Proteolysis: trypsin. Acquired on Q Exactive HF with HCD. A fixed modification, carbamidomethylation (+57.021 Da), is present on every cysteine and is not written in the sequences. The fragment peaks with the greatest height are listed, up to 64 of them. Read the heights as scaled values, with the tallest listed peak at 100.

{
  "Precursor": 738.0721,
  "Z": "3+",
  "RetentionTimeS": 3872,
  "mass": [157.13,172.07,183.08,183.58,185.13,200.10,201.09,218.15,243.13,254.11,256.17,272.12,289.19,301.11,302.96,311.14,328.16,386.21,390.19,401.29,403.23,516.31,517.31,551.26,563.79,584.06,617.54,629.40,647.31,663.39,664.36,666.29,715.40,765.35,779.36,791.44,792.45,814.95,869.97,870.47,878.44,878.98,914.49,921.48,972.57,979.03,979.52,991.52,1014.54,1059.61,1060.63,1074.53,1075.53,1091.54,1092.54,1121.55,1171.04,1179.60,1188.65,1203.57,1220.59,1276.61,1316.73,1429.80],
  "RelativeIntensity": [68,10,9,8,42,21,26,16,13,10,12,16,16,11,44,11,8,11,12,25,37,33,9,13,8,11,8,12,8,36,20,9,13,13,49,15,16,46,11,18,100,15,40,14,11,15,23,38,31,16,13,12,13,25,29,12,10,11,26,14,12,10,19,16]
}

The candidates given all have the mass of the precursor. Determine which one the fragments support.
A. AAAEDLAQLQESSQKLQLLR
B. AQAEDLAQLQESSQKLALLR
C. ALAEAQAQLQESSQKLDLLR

Option: C; peptide: ALAEAQAQLQESSQKLDLLR. Totals of matched b and y ions: 1 for A, 2 for B and 16 for C.

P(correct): 0.99
Peak annotations: a(2) (157.13), y(14)++ (814.95), b(2) (185.13), y(16)++ (914.49), y(4) (516.31), y(18)++ (1014.54), y(10) (1188.65), y(3) (401.29), y(11) (1316.73), y(15)-NH3++ (870.47), y(12) (1429.80), y(9) (1059.61), AEA internal (272.12), y(15)++ (878.98), y(17)++ (979.03), y(12)++ (715.40), y(5) (629.40), b(3) (256.17), y(8) (972.57), y(15)-H2O++ (869.97), AEA-H2O internal (254.11), QAQ internal (328.16)
Probably co-isolated: LGEHNIDVLEGNEQFINAAK (3+), giving y(2) (218.15), y(3) (289.19), y(4) (403.23), b(5) (551.26), y(7) (791.44), b(8) (878.44), b(9) (991.52), y(10) (1091.54), y(11) (1220.59)